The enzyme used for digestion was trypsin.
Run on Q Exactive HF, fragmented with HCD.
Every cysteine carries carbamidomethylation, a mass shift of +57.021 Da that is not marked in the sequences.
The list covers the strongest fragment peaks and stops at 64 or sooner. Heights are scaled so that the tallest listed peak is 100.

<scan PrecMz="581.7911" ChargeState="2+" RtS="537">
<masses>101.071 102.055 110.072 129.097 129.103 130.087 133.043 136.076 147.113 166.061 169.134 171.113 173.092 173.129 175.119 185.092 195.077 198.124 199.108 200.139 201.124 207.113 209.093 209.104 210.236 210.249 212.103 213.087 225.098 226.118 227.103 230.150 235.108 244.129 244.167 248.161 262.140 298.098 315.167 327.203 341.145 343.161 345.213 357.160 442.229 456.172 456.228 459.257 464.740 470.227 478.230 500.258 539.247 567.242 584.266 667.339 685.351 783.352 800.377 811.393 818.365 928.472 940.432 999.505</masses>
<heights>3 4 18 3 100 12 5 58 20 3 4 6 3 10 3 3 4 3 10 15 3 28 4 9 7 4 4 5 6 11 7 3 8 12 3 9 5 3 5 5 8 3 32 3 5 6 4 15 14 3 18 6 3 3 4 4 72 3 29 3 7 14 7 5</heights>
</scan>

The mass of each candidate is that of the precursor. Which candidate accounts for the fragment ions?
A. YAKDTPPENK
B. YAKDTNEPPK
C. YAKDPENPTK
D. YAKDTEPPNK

Answer: C
Looking at matched b and y ions, we get 9 for A, 10 for B, 13 for C and 9 for D.

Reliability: 99%
Fragment matches: Imm-E (102.055) | y1-H2O (129.103) | y1-NH3 (130.087) | Imm-Y (136.076) | y1 (147.113) | internal PT-CO (171.113) | internal DP-CO (185.092) | internal PT (199.108) | internal AK (200.139) | a2 (207.113) | internal PE-H2O (209.093) | internal NP (212.103) | internal DP (213.087) | internal PE (227.103) | y2-H2O (230.150) | b2 (235.108) | internal KD (244.129) | y2 (248.161) | internal AKD (315.167) | y3-H2O (327.203) | internal PEN (341.145) | y3 (345.213) | y4-NH3 (442.229) | internal DPEN (456.172) | y8-NH3(2+) (456.228) | y4 (459.257) | y8(2+) (464.740) | internal KDPE (470.227) | b4 (478.230) | y9(2+) (500.258) | internal PENPT (539.247) | y6-H2O (667.339) | y6 (685.351) | y7-NH3 (783.352) | y7 (800.377) | b7 (818.365) | y8 (928.472) | y9 (999.505)